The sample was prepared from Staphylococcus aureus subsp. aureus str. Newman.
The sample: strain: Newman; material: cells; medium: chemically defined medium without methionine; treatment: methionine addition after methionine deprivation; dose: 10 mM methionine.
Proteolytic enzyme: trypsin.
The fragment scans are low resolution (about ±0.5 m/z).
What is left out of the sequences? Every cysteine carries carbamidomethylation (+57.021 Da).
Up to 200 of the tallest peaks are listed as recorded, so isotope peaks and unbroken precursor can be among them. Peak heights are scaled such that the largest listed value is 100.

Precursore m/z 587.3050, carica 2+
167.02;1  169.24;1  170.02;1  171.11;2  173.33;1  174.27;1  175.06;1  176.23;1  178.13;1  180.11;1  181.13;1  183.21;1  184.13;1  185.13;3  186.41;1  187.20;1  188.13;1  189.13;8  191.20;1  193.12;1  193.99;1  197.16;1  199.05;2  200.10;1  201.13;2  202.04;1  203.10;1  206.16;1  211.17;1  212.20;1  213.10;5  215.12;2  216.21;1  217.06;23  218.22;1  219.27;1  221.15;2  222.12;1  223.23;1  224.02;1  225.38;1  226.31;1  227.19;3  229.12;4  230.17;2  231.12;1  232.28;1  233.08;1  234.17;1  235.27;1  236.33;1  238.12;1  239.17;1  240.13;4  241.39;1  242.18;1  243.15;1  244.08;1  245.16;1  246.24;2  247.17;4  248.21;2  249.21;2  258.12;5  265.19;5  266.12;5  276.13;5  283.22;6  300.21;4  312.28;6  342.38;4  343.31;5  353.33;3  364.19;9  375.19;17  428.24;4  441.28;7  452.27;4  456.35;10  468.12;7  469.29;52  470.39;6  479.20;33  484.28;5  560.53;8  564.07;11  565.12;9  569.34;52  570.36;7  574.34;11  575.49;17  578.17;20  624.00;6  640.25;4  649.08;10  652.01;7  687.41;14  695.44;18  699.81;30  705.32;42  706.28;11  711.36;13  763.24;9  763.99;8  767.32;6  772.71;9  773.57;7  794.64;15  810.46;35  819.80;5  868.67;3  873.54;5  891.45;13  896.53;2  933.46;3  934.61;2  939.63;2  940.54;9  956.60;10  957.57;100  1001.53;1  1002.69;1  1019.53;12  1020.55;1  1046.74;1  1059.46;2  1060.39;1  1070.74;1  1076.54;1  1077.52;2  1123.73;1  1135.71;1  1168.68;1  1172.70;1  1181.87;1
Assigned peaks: y2 +QK(+8.01) = 283.22; y3 +W = 469.29; y5 +LL = 695.44; y6 +D = 810.46; y7 +F = 957.57; b2 +SE = 217.06; b3 +F = 364.19; b4 +D = 479.20; b6 +LL = 705.32; b7 +W = 891.45; b8 +Q = 1019.53; y2-H2O = 265.19; y3-NH3 = 452.27; y7-H2O = 939.63; y7-NH3 = 940.54; b2-H2O = 199.05; b5-H2O = 574.34; b6-H2O = 687.41; b7-H2O = 873.54; a2 = 189.13; parent-H2O^2 = 578.17; y3 iso1 = 470.39; b6 iso1 = 706.28; b8 iso1 = 1020.55
Peptide: SEFDLLWQK(+8.01), 0.99
Molecular formula: C49[13C]6H80N10[15N]2O16
Monoisotopic mass: 1172.5957 Da
Precursor mass error: -0.2 ppm
Cleavages seen: 6 of 8
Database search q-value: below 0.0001
Species: Staphylococcus aureus
Order not fixed by the main ion series: S1-E2